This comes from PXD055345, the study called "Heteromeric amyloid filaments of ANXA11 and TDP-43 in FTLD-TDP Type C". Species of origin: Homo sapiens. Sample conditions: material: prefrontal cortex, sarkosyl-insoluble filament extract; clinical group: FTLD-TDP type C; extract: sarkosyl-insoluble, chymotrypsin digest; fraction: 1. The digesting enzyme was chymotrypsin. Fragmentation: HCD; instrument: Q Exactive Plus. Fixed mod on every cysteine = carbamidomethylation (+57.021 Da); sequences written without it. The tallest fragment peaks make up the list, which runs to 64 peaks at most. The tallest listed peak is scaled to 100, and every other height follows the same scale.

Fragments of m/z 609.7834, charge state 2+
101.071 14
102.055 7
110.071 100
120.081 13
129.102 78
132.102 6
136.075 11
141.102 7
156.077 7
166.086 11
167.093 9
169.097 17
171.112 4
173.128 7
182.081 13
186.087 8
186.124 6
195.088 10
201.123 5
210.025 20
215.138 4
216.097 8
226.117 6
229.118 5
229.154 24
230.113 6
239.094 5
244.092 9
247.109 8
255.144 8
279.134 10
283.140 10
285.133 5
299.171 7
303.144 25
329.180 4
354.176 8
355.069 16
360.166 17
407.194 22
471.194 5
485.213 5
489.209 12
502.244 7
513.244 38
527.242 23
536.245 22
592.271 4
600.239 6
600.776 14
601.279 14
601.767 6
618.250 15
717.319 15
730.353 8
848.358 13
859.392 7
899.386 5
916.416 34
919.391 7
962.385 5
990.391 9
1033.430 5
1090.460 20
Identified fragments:
- 166.09: y1 +F
- 303.14: y2 +H
- 360.17: y3 +G
- 489.21: y4 +E
- 618.25: y5 +E
- 717.32: y6 +V
- 848.36: y7 +M
- 919.39: y8 +A
- 1033.43: y9 +N
- 1090.46: y10 +G
- 186.12: b2 +KG
- 502.24: b5 +NAM
- 730.35: b7 +VE
- 859.39: b8 +E
- 916.42: b9 +G
- 527.24: b10^2+ +H
- 285.13: y2-H2O
- 471.19: y4-H2O
- 600.24: y5-H2O
- 169.10: b2-NH3
- 283.14: b3-NH3
- 354.18: b4-NH3
- 485.21: b5-NH3
- 899.39: b9-NH3
- 600.78: parent-H2O^2+
- 167.09: internal GH-CO
- 186.09: internal NA
- 195.09: internal GH
- 201.12: internal VE-CO
- 229.12: internal VE
- 102.06: imm E
- 110.07: imm H
- 120.08: imm F
- 601.28: parent-H2O^2+ isotope
Best candidate: KGNAMVEEGHF
ID confidence: confident
Modified residues: none
Monoisotopic mass: 1217.5499 Da
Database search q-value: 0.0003
Observed mass: 1217.552 Da
Order not fixed by the main ion series: none